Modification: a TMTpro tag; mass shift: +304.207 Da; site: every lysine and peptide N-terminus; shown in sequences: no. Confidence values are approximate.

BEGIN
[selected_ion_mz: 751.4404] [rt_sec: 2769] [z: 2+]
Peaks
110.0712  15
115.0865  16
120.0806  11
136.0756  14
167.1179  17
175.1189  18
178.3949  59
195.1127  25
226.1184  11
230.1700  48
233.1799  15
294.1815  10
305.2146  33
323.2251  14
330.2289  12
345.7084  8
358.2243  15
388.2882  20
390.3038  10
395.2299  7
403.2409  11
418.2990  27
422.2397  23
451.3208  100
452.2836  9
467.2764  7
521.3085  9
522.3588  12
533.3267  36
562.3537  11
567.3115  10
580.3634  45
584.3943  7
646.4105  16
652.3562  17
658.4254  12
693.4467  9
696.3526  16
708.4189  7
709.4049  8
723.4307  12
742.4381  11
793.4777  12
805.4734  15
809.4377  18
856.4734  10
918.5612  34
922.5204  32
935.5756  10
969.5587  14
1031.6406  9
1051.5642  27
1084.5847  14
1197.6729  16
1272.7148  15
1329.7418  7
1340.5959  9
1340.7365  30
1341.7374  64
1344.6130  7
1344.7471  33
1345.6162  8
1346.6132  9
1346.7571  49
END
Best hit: IDLFEEK
Confidence in the match: 99%
Monoisotopic mass: 1500.8685 Da | Explained intensity: 34% | Bonds covered: 6 of 6 | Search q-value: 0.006 | Precursor neutral mass: 1500.866 Da
Explained peaks:
- y1, 451.3208
- y2, 580.3634
- y3, 709.4049
- y4, 856.4734
- y5, 969.5587
- y6, 1084.5847
- b1, 418.2990
- b2, 533.3267
- b3, 646.4105
- b4, 793.4777
- b5, 922.5204
- b6, 1051.5642
- y2-H2O, 562.3537
- a1, 390.3038
- p-H2O^2+, 742.4381
- immonium F, 120.0806
- cleaved tag, 305.2146

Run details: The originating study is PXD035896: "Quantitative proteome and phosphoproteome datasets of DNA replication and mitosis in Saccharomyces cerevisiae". The sample comes from Saccharomyces cerevisiae. Experimental condition: strain: W303; material: cells; genotype: wild type; medium: YEPD (yeast extract, peptone, glucose); method: TMT isobaric labelling. The protein sample was treated with trypsin for digestion. The fragments were produced by HCD.